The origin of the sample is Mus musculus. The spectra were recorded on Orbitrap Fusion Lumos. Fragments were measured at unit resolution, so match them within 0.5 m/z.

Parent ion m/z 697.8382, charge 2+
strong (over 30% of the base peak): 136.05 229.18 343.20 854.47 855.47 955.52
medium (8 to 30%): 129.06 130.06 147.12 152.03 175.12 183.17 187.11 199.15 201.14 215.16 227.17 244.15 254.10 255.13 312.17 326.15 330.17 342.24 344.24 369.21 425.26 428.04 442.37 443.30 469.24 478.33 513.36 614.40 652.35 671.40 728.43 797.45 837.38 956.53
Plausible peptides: {"LDLTGS[Phospho]GGTAVPAR": 0.99}
Modifications: phosphorylation on S6 | Molecular formula: C55H96N17O23P | Mass error: +1.1 ppm | Share of listed intensity explained: 57% | Protein: Heat shock 70 kDa protein 12A (Hspa12a, Q8K0U4) | Residues: 626-639 | Organism: Mus musculus
Fragment annotation:
y1: 175.12
a2: 201.14
b2: 229.18
b3: 342.24
y3: 343.20
b4-H2O or y4-NH3: 425.26
y4: 442.37
b4: 443.30
y11-H3PO4++: 478.33
y5: 513.36
y6: 614.40
y7: 671.40
y8: 728.43
y9-H3PO4: 797.45
y10-H3PO4: 854.47
y11-H3PO4: 955.52
y11-H3PO4 isotope: 956.53